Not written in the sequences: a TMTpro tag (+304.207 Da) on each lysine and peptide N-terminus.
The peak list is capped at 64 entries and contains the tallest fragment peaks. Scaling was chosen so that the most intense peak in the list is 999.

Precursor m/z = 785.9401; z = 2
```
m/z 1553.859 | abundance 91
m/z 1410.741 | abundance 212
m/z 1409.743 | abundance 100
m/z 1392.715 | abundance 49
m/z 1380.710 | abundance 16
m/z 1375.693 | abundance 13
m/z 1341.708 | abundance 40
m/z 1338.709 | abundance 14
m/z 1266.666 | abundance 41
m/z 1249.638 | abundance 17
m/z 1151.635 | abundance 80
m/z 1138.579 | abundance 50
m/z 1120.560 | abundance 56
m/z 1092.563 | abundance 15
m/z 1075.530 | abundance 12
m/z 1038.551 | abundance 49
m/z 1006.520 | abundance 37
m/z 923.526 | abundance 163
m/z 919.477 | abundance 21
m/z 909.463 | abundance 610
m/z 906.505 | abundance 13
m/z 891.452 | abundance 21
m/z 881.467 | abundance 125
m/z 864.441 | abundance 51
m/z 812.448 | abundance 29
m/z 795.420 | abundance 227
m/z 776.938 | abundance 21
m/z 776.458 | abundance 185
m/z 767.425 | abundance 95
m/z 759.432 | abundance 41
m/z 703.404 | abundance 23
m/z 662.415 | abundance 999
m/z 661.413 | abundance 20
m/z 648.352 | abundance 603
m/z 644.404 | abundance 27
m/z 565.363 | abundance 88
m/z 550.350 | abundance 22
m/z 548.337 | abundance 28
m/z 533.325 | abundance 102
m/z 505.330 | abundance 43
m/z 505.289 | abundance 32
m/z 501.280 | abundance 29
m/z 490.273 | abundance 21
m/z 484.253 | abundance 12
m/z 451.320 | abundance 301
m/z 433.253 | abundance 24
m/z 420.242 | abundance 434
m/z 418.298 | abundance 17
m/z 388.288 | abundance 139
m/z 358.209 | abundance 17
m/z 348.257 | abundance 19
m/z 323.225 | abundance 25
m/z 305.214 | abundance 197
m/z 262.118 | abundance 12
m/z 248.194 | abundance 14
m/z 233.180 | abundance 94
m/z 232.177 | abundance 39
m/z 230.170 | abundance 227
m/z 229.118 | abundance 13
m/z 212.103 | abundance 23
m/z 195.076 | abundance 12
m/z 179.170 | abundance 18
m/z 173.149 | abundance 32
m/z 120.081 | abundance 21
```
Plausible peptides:
  DLDFNPNK (confidence 99%)
Modifications: only the fixed ones
Molecular formula: C58[13C]14H113N13[15N]4O21
Error: +0.5 ppm
Backbone bonds with an ion: 7 of 7
Taxon: Mus musculus
Order not shown by the fragments: none
Fragment annotation:
451.320,y1
565.363,y2
662.415,y3
776.458,y4
923.526,y5
1038.551,y6
1151.635,y7
420.242,b1
533.325,b2
648.352,b3
795.420,b4
909.463,b5
1006.520,b6
1120.560,b7
548.337,y2-NH3
644.404,y3-H2O
759.432,y4-NH3
906.505,y5-NH3
891.452,b5-H2O
505.330,a2
767.425,a4
881.467,a5
1092.563,a7
776.938,precursor-H2O++
212.103,int NP
229.118,int LD
262.118,int FN
120.081,F immonium
305.214,intact tag

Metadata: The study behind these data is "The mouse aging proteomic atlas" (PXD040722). Biological source: Mus musculus. Sample details: strain: C57BL/6J; genotype: wild type; mixed in run: ages 6, 15, 24 and 30 months. Proteolytic enzyme: trypsin. Instrument used: Orbitrap Fusion Lumos.